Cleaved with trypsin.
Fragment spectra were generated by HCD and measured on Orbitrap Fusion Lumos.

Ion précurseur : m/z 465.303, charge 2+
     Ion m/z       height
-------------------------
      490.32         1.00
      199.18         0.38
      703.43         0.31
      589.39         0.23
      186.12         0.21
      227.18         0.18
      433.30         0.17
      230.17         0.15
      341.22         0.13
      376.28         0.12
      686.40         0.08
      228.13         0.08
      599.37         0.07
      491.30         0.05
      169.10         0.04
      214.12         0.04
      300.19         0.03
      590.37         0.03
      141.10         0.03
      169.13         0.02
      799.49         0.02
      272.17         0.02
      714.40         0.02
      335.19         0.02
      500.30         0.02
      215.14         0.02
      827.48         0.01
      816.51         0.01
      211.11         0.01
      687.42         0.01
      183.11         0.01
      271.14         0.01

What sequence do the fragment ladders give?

Taking the precursor at m/z 465.303 with its charge of 2+, we get a neutral mass of 928.591 Da.

y series read C-terminus first; origin at water plus a proton (19.018):
y1 376.28: +357.26 = K(+229.16)
y2 433.30: +57.02 = G
y3 490.32: +57.02 = G
y4 589.39: +99.07 = V
y5 703.43: +114.04 = N
y6 816.51: +113.08 = L/I
How far from the last y ion to MH+? 113.09 = L/I

b ions, from the N-terminus, starting at a proton (1.007):
b2 227.18: +226.17 = possibly L/I + L/I
b3 341.22: +114.04 = N

The peptide IINVGGK(tmt) is the match, with a theoretical mass of 928.591 Da. The mass differences alone cannot distinguish L from I.

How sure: very strong
Labelled peaks: {"186.12": "NV-CO internal", "199.18": "a2", "214.12": "NV internal", "227.18": "b2", "228.13": "IN internal", "230.17": "tag ion", "271.14": "NVG internal", "341.22": "b3", "376.28": "y1", "433.30": "y2", "490.32": "y3", "589.39": "y4", "686.40": "y5-NH3", "703.43": "y5", "799.49": "y6-NH3", "816.51": "y6"}